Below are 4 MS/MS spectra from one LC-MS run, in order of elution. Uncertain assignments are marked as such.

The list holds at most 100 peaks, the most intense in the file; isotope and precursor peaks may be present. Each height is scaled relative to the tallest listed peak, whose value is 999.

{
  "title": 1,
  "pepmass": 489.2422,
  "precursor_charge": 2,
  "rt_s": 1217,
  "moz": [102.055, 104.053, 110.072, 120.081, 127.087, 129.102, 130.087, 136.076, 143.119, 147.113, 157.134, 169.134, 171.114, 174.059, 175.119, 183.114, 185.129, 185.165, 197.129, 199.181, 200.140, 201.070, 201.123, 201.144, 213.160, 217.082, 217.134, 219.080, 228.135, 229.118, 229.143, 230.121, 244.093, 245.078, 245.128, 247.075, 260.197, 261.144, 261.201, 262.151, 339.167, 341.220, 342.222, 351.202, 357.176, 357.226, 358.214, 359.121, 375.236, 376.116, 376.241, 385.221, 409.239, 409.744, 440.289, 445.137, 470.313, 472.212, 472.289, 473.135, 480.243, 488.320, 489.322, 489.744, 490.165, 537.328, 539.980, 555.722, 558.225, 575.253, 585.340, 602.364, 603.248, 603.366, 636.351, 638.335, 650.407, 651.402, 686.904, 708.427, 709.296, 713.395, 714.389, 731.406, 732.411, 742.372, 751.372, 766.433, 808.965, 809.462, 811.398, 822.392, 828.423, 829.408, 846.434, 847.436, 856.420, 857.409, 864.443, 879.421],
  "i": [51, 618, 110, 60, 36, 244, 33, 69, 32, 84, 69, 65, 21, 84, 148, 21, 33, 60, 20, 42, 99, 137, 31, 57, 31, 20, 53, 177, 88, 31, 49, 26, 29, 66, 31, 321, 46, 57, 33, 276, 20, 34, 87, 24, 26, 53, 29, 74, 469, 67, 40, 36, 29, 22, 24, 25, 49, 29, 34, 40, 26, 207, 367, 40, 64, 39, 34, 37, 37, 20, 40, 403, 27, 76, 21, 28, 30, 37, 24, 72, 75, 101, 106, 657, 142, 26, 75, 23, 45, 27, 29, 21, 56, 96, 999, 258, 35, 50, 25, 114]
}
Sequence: MDENILSR [very strong]
Molecular formula: C39H68N12O15S
Monoisotopic mass: 976.4648 Da
Explained intensity: 61%
Protein: Rhodanese-like (MMP0900, Q6LYT7)
Peak assignments: 175.119 [y1]; 262.151 [y2]; 375.236 [y3]; 602.364 [y5]; 731.406 [y6]; 846.434 [y7]; 247.075 [b2]; 376.116 [b3]; 603.248 [b5]; 245.128 [y2-17]; 357.226 [y3-18]; 470.313 [y4-18]; 585.340 [y5-17]; 713.395 [y6-18]; 828.423 [y7-18]; 829.408 [y7-17]; 473.135 [b4-17]; 219.080 [a2]; 575.253 [a5]; 183.114 [internal LS-18]; 200.140 [internal NI-28]; 201.123 [internal LS]; 217.082 [internal DE-28]; 228.135 [internal NI]; 244.093 [internal EN]; 245.078 [internal DE]; 339.167 [internal ENI-18]; 341.220 [internal NIL]; 357.176 [internal ENI]; 359.121 [internal DEN]; 102.055 [imm E]; 104.053 [imm M]; 376.241 [y3+i]; 603.366 [y5+i]; 732.411 [y6+i]; 847.436 [y7+i]

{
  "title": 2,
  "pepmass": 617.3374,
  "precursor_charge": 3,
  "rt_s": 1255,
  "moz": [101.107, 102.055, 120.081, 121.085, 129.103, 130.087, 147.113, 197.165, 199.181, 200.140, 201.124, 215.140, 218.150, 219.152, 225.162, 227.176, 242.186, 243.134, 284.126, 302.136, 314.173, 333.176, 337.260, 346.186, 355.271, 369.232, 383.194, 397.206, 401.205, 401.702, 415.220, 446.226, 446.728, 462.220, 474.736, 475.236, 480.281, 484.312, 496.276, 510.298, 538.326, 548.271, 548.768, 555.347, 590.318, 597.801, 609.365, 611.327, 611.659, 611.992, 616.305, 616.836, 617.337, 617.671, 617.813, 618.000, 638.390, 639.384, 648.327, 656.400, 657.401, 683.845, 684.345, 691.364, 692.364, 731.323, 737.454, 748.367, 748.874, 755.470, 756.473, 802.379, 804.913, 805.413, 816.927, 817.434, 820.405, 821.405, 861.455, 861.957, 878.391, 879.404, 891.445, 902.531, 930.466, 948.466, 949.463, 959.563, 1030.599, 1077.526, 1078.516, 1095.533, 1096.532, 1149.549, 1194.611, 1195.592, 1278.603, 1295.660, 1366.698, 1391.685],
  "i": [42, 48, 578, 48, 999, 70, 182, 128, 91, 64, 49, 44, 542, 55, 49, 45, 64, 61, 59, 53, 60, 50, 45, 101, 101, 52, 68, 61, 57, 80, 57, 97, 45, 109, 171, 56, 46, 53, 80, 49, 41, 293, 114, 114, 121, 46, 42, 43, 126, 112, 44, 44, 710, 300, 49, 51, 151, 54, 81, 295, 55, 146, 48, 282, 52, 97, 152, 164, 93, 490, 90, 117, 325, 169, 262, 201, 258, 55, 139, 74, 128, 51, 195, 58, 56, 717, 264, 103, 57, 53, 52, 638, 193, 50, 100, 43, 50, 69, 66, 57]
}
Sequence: KLIEATVFGAETKEDAK [very strong]
Molecular formula: C82H136N20O28
Monoisotopic mass: 1848.9833 Da
Explained intensity: 92%
Protein: Glutamate N-acetyltransferase (argJ, P62065)
Peak assignments: 147.113 [y1]; 218.150 [y2]; 333.176 [y3]; 462.220 [y4]; 590.318 [y5]; 691.364 [y6]; 346.186 [y6^2]; 820.405 [y7]; 891.445 [y8]; 446.226 [y8^2]; 948.466 [y9]; 474.736 [y9^2]; 1095.533 [y10]; 548.271 [y10^2]; 1194.611 [y11]; 597.801 [y11^2]; 1295.660 [y12]; 648.327 [y12^2]; 1366.698 [y13]; 683.845 [y13^2]; 748.367 [y14^2]; 804.913 [y15^2]; 861.455 [y16^2]; 242.186 [b2]; 355.271 [b3]; 484.312 [b4]; 555.347 [b5]; 656.400 [b6]; 755.470 [b7]; 902.531 [b8]; 959.563 [b9]; 480.281 [b9^2]; 1030.599 [b10]; 816.927 [b15^2]; 129.103 [y1-18]; 130.087 [y1-17]; 200.140 [y2-18]; 201.124 [y2-17]; 401.702 [y7-18^2]; 930.466 [y9-18]; 1077.526 [y10-18]; 1278.603 [y12-17]; 225.162 [b2-17]; 337.260 [b3-18]; 538.326 [b5-17]; 638.390 [b6-18]; 639.384 [b6-17]; 737.454 [b7-18]; 369.232 [b7-18^2]; 101.107 [a1]; 611.327 [precursor-18^3]; 611.659 [precursor-17^3]; 617.337 [precursor^3]; 199.181 [internal LI-28]; 215.140 [internal IE-28]; 227.176 [internal LI]; 243.134 [internal IE]; 284.126 [internal EAT-18]; 302.136 [internal EAT]; 314.173 [internal IEA]; 401.205 [internal EATV]; 415.220 [internal IEAT]; 102.055 [imm E]; 120.081 [imm F]; 121.085 [imm F+i]; 219.152 [y2+i]; 446.728 [y8^2+i]; 475.236 [y9^2+i]; 548.768 [y10^2+i]; 611.992 [precursor-17^3+i]; 617.671 [precursor^3+i]; 618.000 [precursor^3+2i]; 657.401 [b6+i]; 684.345 [y13^2+i]; 692.364 [y6+i]; 748.874 [y14^2+i]; 756.473 [b7+i]; 805.413 [y15^2+i]; 817.434 [b15^2+i]; 821.405 [y7+i]; 861.957 [y16^2+i]; 949.463 [y9+i]; 1096.532 [y10+i]

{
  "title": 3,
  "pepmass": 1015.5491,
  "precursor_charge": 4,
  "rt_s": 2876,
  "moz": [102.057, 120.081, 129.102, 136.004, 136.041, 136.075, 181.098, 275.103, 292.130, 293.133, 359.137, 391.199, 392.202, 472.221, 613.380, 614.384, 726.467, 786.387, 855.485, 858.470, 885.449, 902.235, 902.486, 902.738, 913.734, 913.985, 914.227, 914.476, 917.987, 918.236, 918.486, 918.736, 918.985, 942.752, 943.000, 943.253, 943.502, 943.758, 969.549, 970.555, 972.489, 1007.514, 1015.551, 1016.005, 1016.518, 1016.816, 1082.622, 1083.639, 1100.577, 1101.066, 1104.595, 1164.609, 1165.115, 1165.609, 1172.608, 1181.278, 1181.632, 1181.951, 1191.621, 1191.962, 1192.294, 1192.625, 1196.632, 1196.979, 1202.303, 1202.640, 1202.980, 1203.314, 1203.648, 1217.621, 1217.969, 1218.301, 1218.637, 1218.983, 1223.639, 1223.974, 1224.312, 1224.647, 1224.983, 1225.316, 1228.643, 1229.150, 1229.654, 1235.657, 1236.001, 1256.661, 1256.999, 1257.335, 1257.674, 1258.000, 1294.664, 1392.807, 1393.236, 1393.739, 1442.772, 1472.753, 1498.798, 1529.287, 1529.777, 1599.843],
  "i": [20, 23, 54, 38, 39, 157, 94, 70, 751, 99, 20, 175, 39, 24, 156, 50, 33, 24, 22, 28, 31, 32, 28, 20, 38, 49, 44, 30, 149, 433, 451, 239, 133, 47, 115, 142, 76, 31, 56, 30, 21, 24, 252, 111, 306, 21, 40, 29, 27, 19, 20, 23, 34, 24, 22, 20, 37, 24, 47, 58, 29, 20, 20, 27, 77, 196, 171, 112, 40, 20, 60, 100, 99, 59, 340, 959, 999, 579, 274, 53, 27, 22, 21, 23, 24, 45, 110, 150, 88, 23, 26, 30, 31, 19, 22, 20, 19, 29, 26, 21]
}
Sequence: YQVPGGM[Oxidation]LSNLVSQLKEQGALDKFEEVLNEIPNVRK [strong]
Molecular formula: C179H292N48O57S
Monoisotopic mass: 4058.1147 Da
Explained intensity: 68%
Protein: Pyruvate carboxylase subunit B (pycB, Q6M0D1)
Peak assignments: 613.380 [y5]; 726.467 [y6]; 855.485 [y7]; 969.549 [y8]; 1082.622 [y9]; 1164.609 [y20^2]; 1228.643 [y21^2]; 1498.798 [y26^2]; 1223.639 [y33^3]; 917.987 [y33^4]; 1256.661 [y34^3]; 942.752 [y34^4]; 292.130 [b2]; 391.199 [b3]; 1181.951 [b32^3]; 129.102 [y1-18]; 275.103 [b2-17]; 885.449 [b9-64]; 359.137 [internal PGGM[Oxidation]]; 472.221 [internal PGGM[Oxidation]L]; 120.081 [imm F]; 136.075 [imm Y]; 293.133 [b2+i]; 392.202 [b3+i]; 614.384 [y5+i]; 918.236 [y33^4+i]; 918.486 [y33^4+2i]; 918.736 [y33^4+3i]; 943.000 [y34^4+i]; 943.253 [y34^4+2i]; 943.502 [y34^4+3i]; 970.555 [y8+i]; 1165.115 [y20^2+i]; 1165.609 [y20^2+2i]; 1223.974 [y33^3+i]; 1224.312 [y33^3+2i]; 1224.647 [y33^3+3i]; 1229.150 [y21^2+i]; 1229.654 [y21^2+2i]; 1256.999 [y34^3+i]; 1257.335 [y34^3+2i]; 1257.674 [y34^3+3i]

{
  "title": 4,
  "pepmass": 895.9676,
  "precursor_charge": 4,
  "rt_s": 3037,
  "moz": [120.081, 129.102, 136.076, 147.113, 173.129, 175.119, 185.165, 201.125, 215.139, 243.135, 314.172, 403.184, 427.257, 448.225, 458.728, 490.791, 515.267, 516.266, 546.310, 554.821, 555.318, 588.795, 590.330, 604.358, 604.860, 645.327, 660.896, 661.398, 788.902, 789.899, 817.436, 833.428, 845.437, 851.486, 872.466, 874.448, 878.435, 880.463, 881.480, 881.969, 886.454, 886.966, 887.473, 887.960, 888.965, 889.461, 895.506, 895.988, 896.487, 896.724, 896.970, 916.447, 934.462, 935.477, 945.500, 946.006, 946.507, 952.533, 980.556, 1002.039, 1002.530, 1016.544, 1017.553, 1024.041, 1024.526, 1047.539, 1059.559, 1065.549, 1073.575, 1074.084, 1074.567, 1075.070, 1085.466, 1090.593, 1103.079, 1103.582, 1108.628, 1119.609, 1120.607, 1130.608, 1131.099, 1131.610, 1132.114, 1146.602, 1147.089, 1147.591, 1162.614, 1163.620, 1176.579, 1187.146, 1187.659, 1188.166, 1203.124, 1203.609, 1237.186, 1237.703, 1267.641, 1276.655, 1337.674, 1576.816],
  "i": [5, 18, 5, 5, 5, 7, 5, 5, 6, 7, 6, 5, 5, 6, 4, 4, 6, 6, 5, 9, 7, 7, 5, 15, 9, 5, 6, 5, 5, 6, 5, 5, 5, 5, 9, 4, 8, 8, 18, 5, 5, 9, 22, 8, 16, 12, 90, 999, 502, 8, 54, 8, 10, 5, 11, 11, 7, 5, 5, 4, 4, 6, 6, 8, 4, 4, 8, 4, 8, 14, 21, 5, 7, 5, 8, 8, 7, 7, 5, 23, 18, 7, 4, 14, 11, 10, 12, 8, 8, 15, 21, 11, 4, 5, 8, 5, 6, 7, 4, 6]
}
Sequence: M[Oxidation]KSILDETIELSSDLISINSVNPTFGGIGEKEK [moderate] or M[Oxidation]KSILDETIEISSDLISINSVNPTFGGIGEKEK [very weak]
Peak assignments (first sequence): 147.113 [y1]; 817.436 [y8]; 1065.549 [y10]; 1162.614 [y11]; 1276.655 [y12]; 1576.816 [y15]; 788.902 [y15^2]; 845.437 [y16^2]; 888.965 [y17^2]; 945.500 [y18^2]; 1002.039 [y19^2]; 1059.559 [y20^2]; 1103.079 [y21^2]; 1146.602 [y22^2]; 1203.124 [y23^2]; 1267.641 [y24^2]; 1073.575 [y30^3]; 934.462 [b8]; 1047.539 [b9]; 1176.579 [b10]; 588.795 [b10^2]; 645.327 [b11^2]; 129.102 [y1-18]; 880.463 [y17-17^2]; 916.447 [b8-18]; 458.728 [b8-18^2]; 515.267 [b9-18^2]; 403.184 [internal LSSD]; 120.081 [imm F]; 889.461 [y17^2+i]; 946.006 [y18^2+i]; 946.507 [y18^2+2i]; 1103.582 [y21^2+i]; 1163.620 [y11+i]

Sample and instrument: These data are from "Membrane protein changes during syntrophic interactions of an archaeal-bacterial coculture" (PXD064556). Species listed for the study: Nitratidesulfovibrio vulgaris str. Hildenborough and Methanococcus maripaludis S2. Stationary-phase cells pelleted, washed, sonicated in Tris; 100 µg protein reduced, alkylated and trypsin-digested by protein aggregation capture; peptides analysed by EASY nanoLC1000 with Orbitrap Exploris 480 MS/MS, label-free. Experimental condition: treatment: monoculture; material: whole cells; medium: CCMA medium, anaerobic, 37 °C; time: stationary phase. The digest was prepared with trypsin. The fragmentation method was HCD, and the measurements were made on Orbitrap Exploris 480.